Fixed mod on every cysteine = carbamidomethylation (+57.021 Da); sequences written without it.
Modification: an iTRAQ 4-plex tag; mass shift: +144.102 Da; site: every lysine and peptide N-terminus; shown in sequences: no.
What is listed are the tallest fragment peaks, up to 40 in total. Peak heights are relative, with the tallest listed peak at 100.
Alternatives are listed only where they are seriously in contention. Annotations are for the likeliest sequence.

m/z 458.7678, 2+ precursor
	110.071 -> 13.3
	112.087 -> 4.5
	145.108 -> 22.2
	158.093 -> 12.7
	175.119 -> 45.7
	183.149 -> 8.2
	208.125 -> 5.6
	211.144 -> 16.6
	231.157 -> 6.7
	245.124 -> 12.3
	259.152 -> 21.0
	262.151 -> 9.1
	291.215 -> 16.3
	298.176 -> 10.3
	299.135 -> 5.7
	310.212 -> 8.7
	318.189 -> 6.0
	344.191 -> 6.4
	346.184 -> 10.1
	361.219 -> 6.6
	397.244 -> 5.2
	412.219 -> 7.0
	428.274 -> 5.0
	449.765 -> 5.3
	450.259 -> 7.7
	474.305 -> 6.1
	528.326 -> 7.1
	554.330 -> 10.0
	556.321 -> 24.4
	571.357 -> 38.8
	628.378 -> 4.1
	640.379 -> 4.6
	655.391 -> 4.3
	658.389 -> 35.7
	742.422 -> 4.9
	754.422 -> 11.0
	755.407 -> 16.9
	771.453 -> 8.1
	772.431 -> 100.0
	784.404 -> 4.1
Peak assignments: 175.119 (y1), 262.151 (y2), 361.219 (y3), 474.305 (y4), 571.357 (y5), 658.389 (y6), 259.152 (b1), 346.184 (b2), 556.321 (b4), 655.391 (b5), 742.422 (b6), 158.093 (y1-NH3), 245.124 (y2-NH3), 344.191 (y3-NH3), 554.330 (y5-NH3), 640.379 (y6-H2O), 231.157 (a1), 318.189 (a2), 528.326 (a4), 449.765 (parent-H2O 2+), 450.259 (parent-NH3 2+), 183.149 (internal-PL-CO), 211.144 (internal-PL), 298.176 (internal-SPL), 310.212 (internal-PLV), 397.244 (internal-SPLV), 112.087 (immonium R-NH3), 145.108 (intact tag)
Assignment: NSPLVSR
How sure: 99%
Elemental formula: C36[13C]3H69N12[15N]O12; Matched intensity: 65%; Bond coverage: 6 of 6; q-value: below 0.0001; Protein: Malate dehydrogenase, mitochondrial (Mdh2, P08249); Residues: 46-52; Measured neutral mass: 915.521 Da

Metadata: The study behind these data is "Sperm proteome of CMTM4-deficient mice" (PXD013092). Derived from Mus musculus. Conditions of this sample: material: sperm; itraq mix: Cmtm4 knockout and wild type. Proteins were digested with trypsin. Tandem mass spectra were obtained on Q Exactive.